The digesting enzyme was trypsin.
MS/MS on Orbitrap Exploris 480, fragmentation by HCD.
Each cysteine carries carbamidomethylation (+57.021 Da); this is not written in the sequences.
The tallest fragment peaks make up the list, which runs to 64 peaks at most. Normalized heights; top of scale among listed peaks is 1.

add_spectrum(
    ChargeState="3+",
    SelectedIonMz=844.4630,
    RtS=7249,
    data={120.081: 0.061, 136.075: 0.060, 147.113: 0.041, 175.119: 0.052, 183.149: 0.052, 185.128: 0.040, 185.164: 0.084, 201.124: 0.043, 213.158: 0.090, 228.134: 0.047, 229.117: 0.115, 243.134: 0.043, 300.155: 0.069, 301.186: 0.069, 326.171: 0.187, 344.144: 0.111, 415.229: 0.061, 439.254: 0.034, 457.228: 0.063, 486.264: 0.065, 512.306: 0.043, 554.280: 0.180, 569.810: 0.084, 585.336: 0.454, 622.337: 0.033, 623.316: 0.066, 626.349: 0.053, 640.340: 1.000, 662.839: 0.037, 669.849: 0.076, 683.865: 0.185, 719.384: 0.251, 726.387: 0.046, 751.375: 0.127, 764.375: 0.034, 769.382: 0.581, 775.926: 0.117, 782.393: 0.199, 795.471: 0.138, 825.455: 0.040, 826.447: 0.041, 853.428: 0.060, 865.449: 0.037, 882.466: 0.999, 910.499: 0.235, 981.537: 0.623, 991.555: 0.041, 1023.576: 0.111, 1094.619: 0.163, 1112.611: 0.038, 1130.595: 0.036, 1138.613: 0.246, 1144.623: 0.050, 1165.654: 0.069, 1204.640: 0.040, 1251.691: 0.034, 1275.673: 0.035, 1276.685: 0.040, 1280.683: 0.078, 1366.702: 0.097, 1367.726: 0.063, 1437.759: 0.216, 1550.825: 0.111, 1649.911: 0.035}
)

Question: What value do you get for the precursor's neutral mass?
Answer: The expression (m/z − 1.00728) × 3 evaluates to 2530.367 Da.

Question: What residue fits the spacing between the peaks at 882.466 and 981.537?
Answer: The interval measures 99.071 and matches valine (V), residue mass 99.068.

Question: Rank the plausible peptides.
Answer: LRTDVPLDLDLDALVLEPQNGPK
Chance of being right: 99%
Close rivals: n/a

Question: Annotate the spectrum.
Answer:
640.340,y6
882.466,y8
981.537,y9
769.382,y7
585.336,b5
719.384,b13++
1138.613,b10
910.499,b8
1437.759,b13
326.171,internal-PLD
683.865,b12++
554.280,internal-PLDLD
1094.619,y10
795.471,b7
751.375,y7-H2O
775.926,b14++
229.117,internal-LD
1550.825,b14
344.144,internal-DLD
1023.576,b9
213.158,internal-LV
185.164,internal-LV-CO
569.810,b10++
1280.683,y12
301.186,y3
300.155,internal-LDA
1165.654,y11
623.316,y6-NH3
486.264,b4
457.228,internal-LDLD
415.229,y4
626.349,b11++
243.134,internal-LE
201.124,internal-LD-CO
147.113,y1
825.455,b15++
185.128,internal-AL
865.449,y8-NH3
1649.911,b15
1251.691,b11
439.254,internal-PLDL

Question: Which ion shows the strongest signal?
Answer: m/z 640.340 is labelled y6, which refers to the last 6 residues (PQNGPK), charge 1+.

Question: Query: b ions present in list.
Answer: b4, b5, b7, b8, b9, b10, b11, b12, b13, b14 and b15.